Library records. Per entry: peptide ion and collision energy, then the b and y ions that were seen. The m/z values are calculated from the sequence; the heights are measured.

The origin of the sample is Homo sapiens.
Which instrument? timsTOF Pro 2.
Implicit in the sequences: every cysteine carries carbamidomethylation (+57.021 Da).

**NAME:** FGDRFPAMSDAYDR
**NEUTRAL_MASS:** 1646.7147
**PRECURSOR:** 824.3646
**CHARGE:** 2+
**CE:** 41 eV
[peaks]
453.209:0.280 (y3+)
476.225:0.592 (b4+)
524.246:1.000 (y4+)
623.294:0.363 (b5+)
639.273:0.688 (y5+)
720.346:0.433 (b6+)
726.305:0.452 (y6+)
791.383:0.522 (b7+)
857.346:0.420 (y7+)
928.383:0.573 (y8+)
1025.436:0.325 (y9+)
1124.483:0.471 (b10+)
1172.504:0.382 (y10+)
$$$$

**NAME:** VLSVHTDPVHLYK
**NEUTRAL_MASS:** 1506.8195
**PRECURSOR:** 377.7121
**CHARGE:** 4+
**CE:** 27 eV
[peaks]
310.176:1.000 (y2+)
423.260:0.619 (y3+)
560.319:0.316 (y4+)
659.388:0.474 (y5+)
756.440:0.697 (y6+)
871.467:0.408 (y7+)
972.515:0.579 (y8+)
1109.574:0.368 (y9+)
$$$$

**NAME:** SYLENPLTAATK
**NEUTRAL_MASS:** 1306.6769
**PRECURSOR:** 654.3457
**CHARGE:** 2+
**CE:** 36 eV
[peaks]
248.160:0.667 (y2+)
251.103:0.343 (b2+)
319.198:0.401 (y3+)
491.282:0.222 (y5+)
493.229:0.643 (b4+)
604.366:0.319 (y6+)
701.419:1.000 (y7+)
704.325:0.647 (b6+)
815.462:0.319 (y8+)
944.505:0.271 (y9+)
1057.589:0.203 (y10+)
1161.579:0.357 (b11+)
$$$$

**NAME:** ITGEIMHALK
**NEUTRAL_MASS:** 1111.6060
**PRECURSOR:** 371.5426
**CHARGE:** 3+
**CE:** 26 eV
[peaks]
260.197:0.713 (y2+)
331.234:0.580 (y3+)
356.712:0.552 (y6++)
401.203:0.569 (b4+)
449.744:0.680 (y8++)
468.293:0.608 (y4+)
500.268:0.354 (y9++)
599.333:1.000 (y5+)
712.417:0.768 (y6+)
841.460:0.508 (y7+)
853.424:0.298 (b8+)
898.482:0.514 (y8+)
$$$$

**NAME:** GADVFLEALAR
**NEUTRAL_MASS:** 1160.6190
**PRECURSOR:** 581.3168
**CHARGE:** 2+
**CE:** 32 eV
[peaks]
244.093:0.473 (b3+)
343.161:0.242 (b4+)
359.240:0.207 (y3+)
430.277:0.188 (y4+)
490.230:0.144 (b5+)
559.320:0.666 (y5+)
603.314:0.261 (b6+)
672.404:0.402 (y6+)
819.472:1.000 (y7+)
918.541:0.201 (y8+)
1033.568:0.193 (y9+)
$$$$

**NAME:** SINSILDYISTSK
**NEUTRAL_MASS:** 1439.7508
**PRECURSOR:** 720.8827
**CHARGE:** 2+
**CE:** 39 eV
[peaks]
234.145:0.201 (y2+)
315.166:0.568 (b3+)
335.193:0.274 (y3+)
402.198:0.284 (b4+)
422.225:0.373 (y4+)
535.309:0.208 (y5+)
628.366:0.122 (b6+)
698.372:0.297 (y6+)
743.393:0.294 (b7+)
813.399:0.528 (y7+)
906.457:0.119 (b8+)
926.483:1.000 (y8+)
1039.567:0.376 (y9+)
1126.599:0.066 (y10+)
1240.642:0.129 (y11+)
$$$$

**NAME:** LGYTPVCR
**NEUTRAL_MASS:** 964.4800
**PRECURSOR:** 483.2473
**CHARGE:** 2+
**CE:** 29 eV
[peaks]
334.176:0.297 (b3+)
434.218:0.052 (y3+)
435.224:0.490 (b4+)
531.271:1.000 (y4+)
532.277:0.104 (b5+)
631.345:0.266 (b6+)
632.318:0.479 (y5+)
795.382:0.266 (y6+)
852.403:0.755 (y7+)
$$$$

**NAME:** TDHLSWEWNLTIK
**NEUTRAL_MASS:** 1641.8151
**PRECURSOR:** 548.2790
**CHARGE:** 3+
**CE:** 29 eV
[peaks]
354.141:0.559 (b3+)
361.245:1.000 (y3+)
452.250:0.632 (y7++)
467.225:0.603 (b4+)
474.329:0.544 (y4+)
554.257:0.471 (b5+)
585.254:0.140 (b9++)
588.372:0.647 (y5+)
740.336:0.824 (b6+)
748.862:0.853 (b12++)
774.451:0.868 (y6+)
869.379:0.390 (b7+)
903.493:0.463 (y7+)
1055.458:0.243 (b8+)
1169.501:0.302 (b9+)
$$$$

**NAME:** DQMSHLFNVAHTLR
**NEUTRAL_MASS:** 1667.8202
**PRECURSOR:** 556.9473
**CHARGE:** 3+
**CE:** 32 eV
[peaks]
244.093:0.283 (b2+)
288.203:0.256 (y2+)
299.177:0.370 (y5++)
375.133:0.256 (b3+)
389.251:0.394 (y3+)
462.165:0.222 (b4+)
479.267:0.370 (y8++)
487.213:0.327 (b8++)
526.310:1.000 (y4+)
597.347:0.805 (y5+)
599.224:0.222 (b5+)
604.338:0.286 (y10++)
647.854:0.657 (y11++)
696.415:0.205 (y6+)
712.308:0.347 (b6+)
713.375:0.441 (y12++)
747.862:0.337 (b13++)
810.458:0.717 (y7+)
859.377:0.155 (b7+)
957.526:0.438 (y8+)
973.420:0.461 (b8+)
1070.611:0.199 (y9+)
1072.488:0.148 (b9+)
1143.525:0.323 (b10+)
$$$$

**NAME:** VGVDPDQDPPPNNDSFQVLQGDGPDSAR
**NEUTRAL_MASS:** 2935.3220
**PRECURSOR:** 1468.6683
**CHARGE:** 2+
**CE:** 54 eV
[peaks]
583.272:0.687 (b6+)
711.331:1.000 (b7+)
826.358:0.735 (b8+)
1114.549:0.711 (y11+)
1117.516:0.108 (b11+)
$$$$

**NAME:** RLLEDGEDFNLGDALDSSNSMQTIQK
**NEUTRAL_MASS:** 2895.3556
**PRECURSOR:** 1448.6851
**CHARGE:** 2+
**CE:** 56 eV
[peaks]
383.277:0.598 (b3+)
489.303:1.000 (y4+)
617.362:0.663 (y5+)
627.346:0.663 (b5+)
928.437:0.576 (b8+)
949.477:0.283 (y8+)
1123.541:0.609 (y10+)
1302.632:0.337 (b11+)
1422.689:0.196 (y13+)
$$$$

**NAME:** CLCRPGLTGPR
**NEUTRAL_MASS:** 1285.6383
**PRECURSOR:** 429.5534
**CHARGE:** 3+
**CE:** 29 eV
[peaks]
272.166:0.809 (y5++)
329.193:0.082 (y3+)
427.254:1.000 (y8++)
430.241:0.500 (y4+)
507.269:0.918 (y9++)
543.325:0.582 (y5+)
556.771:0.891 (b10++)
563.811:0.882 (y10++)
600.346:0.854 (y6+)
697.399:0.991 (y7+)
744.328:0.373 (b6+)
857.412:0.345 (b7+)
$$$$